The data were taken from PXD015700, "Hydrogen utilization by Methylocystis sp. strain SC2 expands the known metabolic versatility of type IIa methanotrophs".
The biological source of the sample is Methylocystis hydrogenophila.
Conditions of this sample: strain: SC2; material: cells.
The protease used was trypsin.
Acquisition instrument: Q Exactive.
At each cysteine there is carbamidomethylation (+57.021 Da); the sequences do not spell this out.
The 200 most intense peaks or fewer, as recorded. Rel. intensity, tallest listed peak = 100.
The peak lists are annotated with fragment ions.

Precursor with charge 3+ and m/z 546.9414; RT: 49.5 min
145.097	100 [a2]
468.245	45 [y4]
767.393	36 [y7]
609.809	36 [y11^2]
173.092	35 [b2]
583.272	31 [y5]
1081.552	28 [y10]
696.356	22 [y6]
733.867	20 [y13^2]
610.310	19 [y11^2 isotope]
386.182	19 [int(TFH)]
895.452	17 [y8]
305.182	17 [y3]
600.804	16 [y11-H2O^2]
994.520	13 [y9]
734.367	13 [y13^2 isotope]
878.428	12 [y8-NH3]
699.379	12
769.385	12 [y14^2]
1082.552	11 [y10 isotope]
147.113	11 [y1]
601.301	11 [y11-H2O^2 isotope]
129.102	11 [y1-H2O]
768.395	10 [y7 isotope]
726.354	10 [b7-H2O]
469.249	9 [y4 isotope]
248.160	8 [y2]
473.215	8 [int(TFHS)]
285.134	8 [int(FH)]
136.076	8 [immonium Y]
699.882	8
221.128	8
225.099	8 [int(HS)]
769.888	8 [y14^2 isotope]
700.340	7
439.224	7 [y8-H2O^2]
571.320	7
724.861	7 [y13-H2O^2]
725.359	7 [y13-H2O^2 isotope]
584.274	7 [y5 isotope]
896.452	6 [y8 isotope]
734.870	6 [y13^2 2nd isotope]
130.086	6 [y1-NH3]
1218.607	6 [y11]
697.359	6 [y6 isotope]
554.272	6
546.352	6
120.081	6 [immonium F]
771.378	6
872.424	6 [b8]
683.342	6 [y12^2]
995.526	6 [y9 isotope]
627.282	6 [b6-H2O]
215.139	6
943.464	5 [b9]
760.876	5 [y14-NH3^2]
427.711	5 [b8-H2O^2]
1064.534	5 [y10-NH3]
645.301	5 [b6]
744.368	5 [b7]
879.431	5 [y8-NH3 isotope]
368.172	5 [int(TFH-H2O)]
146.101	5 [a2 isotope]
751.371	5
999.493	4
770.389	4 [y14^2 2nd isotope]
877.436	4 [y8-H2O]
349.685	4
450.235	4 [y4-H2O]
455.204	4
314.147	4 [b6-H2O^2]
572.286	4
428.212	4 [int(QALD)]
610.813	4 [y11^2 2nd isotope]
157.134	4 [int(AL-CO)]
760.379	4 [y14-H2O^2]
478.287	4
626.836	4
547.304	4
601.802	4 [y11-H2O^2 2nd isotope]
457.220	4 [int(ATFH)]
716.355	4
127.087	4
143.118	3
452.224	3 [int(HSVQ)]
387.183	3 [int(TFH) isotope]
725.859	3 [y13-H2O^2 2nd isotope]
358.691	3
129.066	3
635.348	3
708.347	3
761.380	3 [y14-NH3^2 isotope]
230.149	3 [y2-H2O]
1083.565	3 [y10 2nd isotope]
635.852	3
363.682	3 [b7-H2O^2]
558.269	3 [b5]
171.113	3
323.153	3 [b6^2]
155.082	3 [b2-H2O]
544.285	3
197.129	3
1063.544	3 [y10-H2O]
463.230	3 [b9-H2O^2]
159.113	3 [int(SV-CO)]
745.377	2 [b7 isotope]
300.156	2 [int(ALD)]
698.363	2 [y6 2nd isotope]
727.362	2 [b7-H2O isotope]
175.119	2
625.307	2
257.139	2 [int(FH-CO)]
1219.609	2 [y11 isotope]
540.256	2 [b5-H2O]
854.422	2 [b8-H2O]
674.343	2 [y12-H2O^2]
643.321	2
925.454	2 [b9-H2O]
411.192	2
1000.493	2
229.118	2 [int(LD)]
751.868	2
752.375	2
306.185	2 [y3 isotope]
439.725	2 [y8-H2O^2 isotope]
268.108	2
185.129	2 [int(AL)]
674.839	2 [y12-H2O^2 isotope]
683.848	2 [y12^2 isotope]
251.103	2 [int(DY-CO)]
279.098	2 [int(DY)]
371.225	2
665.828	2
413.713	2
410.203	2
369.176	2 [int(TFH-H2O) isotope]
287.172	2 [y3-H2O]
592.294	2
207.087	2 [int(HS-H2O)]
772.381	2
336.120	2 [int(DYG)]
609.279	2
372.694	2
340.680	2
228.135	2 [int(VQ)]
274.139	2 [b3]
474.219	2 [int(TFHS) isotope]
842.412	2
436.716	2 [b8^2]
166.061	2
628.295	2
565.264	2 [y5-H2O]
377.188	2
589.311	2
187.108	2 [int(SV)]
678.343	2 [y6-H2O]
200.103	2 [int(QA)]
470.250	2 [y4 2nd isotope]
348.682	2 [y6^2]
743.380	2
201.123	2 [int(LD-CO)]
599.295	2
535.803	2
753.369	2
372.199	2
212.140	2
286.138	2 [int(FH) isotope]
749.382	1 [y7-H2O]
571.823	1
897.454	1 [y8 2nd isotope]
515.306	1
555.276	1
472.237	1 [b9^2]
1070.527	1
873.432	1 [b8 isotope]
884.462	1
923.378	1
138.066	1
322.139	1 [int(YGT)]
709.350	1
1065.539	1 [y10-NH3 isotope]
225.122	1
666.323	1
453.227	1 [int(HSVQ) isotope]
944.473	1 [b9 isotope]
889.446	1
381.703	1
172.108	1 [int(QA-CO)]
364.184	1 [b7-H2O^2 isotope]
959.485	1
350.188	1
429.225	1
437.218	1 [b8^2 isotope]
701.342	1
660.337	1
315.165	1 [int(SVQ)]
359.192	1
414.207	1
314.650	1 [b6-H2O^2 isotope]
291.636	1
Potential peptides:
1. TATFHSVQALDYGTK: 99%
Mass error: -1.6 ppm
Matched intensity: 81%
Cleavages seen: 14 of 14
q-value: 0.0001
Measured neutral mass: 1637.802 Da